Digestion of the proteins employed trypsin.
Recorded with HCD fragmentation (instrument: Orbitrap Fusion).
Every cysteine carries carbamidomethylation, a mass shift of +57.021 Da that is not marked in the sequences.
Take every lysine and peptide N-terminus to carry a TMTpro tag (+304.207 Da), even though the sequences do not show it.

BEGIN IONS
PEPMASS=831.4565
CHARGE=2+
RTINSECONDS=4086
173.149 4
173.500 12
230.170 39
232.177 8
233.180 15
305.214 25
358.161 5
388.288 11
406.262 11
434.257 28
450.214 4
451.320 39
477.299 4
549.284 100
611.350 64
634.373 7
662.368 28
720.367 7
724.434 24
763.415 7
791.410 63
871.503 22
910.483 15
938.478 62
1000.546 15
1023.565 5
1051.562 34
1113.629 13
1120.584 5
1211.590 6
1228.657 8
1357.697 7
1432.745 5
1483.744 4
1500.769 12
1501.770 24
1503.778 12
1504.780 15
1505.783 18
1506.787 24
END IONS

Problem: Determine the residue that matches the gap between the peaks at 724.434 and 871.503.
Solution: The observed gap, 147.069, agrees with the residue mass of phenylalanine (F), 147.068.

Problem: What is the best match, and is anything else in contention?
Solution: EDIEFICK (prob. 99%)

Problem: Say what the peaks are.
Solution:
b2 549.284
y2 611.350
b4 791.410
b5 938.478
y1 451.320
b6 1051.562
b3 662.368
b1 434.257
tag ion 305.214
y3 724.434
y4 871.503
a5 910.483
y5 1000.546
y6 1113.629
a1 406.262
y7 1228.657
a4 763.415
a3 634.373
b7 1211.590
internal DIE 358.161
a6 1023.565

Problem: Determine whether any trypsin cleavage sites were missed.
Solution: Zero.